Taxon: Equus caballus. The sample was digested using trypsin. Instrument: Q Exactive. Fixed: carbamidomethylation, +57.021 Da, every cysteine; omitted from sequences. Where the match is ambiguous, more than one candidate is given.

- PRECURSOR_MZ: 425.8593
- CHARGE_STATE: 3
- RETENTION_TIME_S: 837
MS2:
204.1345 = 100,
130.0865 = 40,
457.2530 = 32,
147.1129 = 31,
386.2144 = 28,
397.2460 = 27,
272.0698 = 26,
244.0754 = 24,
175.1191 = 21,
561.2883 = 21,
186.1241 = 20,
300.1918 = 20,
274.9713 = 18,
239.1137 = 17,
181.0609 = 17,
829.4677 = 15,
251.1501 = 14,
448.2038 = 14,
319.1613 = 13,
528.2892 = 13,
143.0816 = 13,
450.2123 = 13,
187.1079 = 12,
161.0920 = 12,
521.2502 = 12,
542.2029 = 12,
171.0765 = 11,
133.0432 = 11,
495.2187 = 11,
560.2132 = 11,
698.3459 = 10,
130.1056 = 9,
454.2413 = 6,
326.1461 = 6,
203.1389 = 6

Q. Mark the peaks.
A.
- 130.0865: y1-NH3
- 133.0432: immonium C(cam)
- 147.1129: y1
- 186.1241: y2-H2O
- 187.1079: y2-NH3
- 204.1345: y2
- 239.1137: int. TH
- 251.1501: int. HL
- 272.0698: b2-NH3
- 319.1613: y3
- 326.1461: int. STH
- 448.2038: y4
- 495.2187: int. HLEN[Deamidated]
- 560.2132: b5-H2O
- 561.2883: y5
- 698.3459: y6

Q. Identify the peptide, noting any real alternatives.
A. QCTSTHLEN[Deamidated]GK - confident

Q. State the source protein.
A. Complement factor H (CFH, A0A9L0SDG6), residues 122 to 132.